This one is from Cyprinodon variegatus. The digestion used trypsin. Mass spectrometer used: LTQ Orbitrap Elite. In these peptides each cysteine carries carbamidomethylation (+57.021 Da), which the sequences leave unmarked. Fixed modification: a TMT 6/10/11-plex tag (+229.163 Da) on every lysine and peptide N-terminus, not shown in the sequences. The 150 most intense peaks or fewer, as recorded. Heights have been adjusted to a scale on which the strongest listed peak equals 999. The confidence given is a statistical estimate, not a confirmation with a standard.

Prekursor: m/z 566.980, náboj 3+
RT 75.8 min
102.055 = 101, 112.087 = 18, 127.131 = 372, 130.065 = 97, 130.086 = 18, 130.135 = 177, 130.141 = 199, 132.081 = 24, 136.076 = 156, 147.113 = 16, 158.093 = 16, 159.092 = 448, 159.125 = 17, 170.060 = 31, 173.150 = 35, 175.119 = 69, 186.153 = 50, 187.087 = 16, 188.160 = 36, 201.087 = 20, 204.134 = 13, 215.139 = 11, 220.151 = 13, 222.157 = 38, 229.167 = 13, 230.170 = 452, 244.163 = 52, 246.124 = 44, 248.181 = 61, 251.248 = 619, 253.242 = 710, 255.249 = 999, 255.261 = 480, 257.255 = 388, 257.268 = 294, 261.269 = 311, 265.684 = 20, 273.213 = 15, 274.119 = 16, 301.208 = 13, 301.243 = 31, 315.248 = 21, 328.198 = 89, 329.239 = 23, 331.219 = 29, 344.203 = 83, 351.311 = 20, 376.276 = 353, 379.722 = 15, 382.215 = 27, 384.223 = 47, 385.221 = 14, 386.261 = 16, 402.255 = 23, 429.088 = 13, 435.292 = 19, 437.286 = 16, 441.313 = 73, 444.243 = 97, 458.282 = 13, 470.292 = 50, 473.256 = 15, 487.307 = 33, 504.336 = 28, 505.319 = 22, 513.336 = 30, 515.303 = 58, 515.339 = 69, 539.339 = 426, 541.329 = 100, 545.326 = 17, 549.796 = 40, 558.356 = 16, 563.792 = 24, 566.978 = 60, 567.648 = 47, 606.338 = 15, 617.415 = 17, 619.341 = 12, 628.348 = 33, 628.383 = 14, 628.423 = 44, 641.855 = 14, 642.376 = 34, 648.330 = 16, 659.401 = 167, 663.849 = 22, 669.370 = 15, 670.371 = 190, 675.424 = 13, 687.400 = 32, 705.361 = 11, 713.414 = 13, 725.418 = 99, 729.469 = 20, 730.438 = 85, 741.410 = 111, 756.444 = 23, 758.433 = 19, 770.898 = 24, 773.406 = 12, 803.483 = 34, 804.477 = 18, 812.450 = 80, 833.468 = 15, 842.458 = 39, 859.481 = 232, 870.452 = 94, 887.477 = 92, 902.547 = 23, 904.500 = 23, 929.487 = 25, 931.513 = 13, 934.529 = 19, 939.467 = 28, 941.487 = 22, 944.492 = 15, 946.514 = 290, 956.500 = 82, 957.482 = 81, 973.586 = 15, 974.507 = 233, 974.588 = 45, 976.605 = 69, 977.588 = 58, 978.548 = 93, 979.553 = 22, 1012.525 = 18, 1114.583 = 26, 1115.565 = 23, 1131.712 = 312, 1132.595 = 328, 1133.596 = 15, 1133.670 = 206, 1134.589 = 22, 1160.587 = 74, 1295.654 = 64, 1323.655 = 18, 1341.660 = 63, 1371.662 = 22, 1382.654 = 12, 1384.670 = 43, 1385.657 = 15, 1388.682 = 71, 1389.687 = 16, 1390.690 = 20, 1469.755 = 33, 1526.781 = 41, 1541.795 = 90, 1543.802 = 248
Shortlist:
1) TRAEAESWYK (prob. 99%)
Elemental formula: C71[13C]8H121N17[15N]2O22 | Intensity explained: 43% | Backbone bonds with an ion: 9 of 9 | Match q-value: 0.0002 | Protein match: Keratin 8 (A0A3Q2DAH1) | Protein positions: 299-308 | Protein's organism: Cyprinodon variegatus
Fragment ions: [(376.276, "y1"), (539.339, "y2"), (725.418, "y3"), (812.450, "y4"), (941.487, "y5"), (1012.525, "y6"), (331.219, "b1"), (244.163, "b2^2+"), (558.356, "b3"), (687.400, "b4"), (344.203, "b4^2+"), (758.433, "b5"), (379.722, "b5^2+"), (887.477, "b6"), (444.243, "b6^2+"), (974.507, "b7"), (1160.587, "b8"), (1323.655, "b9"), (470.292, "b2-NH3"), (541.329, "b3-NH3"), (670.371, "b4-NH3"), (741.410, "b5-NH3"), (870.452, "b6-NH3"), (956.500, "b7-H2O"), (957.482, "b7-NH3"), (659.401, "a4"), (730.438, "a5"), (859.481, "a6"), (946.514, "a7"), (1132.595, "a8"), (1295.654, "a9"), (566.978, "p^3+"), (102.055, "Imm-E"), (112.087, "Imm-R-NH3"), (136.076, "Imm-Y"), (159.092, "Imm-W"), (230.170, "cleaved tag"), (127.131, "tag reporter"), (130.135, "tag reporter"), (130.141, "tag reporter"), (1133.596, "a8 iso1")]